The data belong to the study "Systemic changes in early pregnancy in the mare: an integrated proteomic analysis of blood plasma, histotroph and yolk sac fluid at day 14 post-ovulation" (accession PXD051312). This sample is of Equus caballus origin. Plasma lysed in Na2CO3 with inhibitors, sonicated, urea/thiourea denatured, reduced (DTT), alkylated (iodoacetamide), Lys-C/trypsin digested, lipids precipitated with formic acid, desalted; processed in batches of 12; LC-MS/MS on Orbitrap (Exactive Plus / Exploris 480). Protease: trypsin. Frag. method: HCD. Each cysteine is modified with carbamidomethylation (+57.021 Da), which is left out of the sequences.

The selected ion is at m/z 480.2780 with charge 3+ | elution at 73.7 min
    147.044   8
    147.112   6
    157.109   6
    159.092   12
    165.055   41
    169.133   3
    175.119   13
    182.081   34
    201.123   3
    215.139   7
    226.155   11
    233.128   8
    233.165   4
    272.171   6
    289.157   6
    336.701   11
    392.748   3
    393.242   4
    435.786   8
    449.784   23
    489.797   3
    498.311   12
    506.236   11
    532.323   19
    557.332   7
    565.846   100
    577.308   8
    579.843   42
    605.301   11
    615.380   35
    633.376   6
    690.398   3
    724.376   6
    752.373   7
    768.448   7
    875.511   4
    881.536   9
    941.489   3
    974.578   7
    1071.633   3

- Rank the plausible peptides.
  RVPYRILPYVY
Reliability: 99%

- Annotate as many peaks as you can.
  182.08 is y1, 336.70 is b5++, 393.24 is b6++, 449.78 is b7++, 489.80 is b8-NH3++, 498.31 is b8++, 579.84 is b9++, 768.45 is b6-NH3, 881.54 is b7-NH3